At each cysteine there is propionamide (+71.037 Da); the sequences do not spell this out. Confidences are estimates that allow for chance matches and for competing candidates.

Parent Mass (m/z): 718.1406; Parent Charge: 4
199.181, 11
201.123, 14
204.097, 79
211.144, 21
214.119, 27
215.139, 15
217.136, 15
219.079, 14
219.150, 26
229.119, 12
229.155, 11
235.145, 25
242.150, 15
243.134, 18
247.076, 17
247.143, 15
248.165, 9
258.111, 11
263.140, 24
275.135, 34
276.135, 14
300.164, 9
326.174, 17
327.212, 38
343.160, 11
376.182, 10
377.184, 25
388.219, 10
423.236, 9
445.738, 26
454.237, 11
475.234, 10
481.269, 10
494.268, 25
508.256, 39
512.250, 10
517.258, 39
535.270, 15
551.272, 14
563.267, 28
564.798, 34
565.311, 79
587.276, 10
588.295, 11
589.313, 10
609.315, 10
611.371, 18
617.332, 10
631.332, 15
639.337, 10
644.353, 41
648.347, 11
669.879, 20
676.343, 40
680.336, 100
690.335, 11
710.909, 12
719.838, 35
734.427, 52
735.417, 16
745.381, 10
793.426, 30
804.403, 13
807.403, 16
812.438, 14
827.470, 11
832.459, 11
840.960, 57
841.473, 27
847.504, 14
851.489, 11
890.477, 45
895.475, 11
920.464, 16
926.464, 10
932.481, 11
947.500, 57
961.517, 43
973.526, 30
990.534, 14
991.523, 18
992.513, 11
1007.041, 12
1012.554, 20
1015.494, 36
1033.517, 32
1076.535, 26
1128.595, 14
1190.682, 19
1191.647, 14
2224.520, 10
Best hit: AVRPGYPKLIQDVWGIEGPIDAAFTR
How sure: 99%
PTMs: none
Elemental formula: C133H205N35O36
Matched intensity: 32%
Bonds covered: 13 of 25
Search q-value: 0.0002
Source protein: Vitronectin (Vtn, P29788)
Taxon: Mus musculus
Measured neutral mass: 2868.533 Da
Residues whose order the peaks leave open: A1-R3, P4-Y6, P7-D12, V13-W14, F24-R26
Fragment assignments: b3 327.212, internal QDV 343.160, y3 423.236, y8^2+ 445.738, y4 494.268, y5 565.311, b6 644.353, b12^2+ 669.879, y6 680.336, b13-NH3^2+ 710.909, y7 793.426, b14^2+ 812.438, b15-NH3^2+ 832.459, b15^2+ 840.960, b8-H2O 851.489, y8 890.477, y9 947.500, b18^2+ 990.534, y18-NH3^2+ 992.513, y10 1076.535

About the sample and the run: The proteins underwent trypsin digestion. Instrument: Orbitrap Exploris 240; fragmentation: HCD.